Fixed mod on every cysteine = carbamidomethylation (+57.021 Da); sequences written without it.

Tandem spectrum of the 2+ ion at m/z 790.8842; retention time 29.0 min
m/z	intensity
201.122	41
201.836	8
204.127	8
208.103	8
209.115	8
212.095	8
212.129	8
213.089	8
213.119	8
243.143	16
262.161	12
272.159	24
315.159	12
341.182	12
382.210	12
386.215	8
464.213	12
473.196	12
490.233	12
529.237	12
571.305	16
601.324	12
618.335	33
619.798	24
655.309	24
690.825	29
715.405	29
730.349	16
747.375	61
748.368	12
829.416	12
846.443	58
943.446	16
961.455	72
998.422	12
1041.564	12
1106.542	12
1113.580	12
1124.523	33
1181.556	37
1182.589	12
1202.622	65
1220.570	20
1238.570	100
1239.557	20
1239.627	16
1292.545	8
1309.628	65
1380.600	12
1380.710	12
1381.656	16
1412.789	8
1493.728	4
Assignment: SLAAGGYDVEKNNSR - firm
Modifications: none | Molecular formula: C65H105N21O25 | Calculated mass: 1579.7590 Da | Mass error: -3.3 ppm | Bond coverage: 11 of 14 | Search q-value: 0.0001 | Order not fixed by the main ion series: N12-R15
What each peak is: 201.122 (b_2); 243.143 (KN internal); 272.159 (b_3); 382.210 (b_5-H2O); 490.233 (y_4); 618.335 (y_5); 619.798 (y_11++); 655.309 (y_12++); 690.825 (y_13++); 730.349 (y_6-NH3); 747.375 (y_6); 829.416 (y_7-NH3); 846.443 (y_7); 943.446 (y_8-H2O); 961.455 (y_8); 1106.542 (y_9-H2O); 1124.523 (y_9); 1181.556 (y_10); 1220.570 (y_11-H2O); 1238.570 (y_11); 1309.628 (y_12); 1493.728 (y_14)

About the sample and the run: Sample origin: Oncorhynchus mykiss. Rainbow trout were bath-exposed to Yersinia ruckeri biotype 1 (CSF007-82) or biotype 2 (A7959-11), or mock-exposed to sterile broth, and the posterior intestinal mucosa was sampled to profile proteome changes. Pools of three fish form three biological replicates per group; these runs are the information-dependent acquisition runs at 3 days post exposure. Conditions of this sample: material: posterior intestinal mucosa; treatment: Yersinia ruckeri biotype 1 (CSF007-82) bath exposure; time: 3 days post exposure; extract: FASP tryptic digest. Cleaved with trypsin. Spectra from TripleTOF 5600.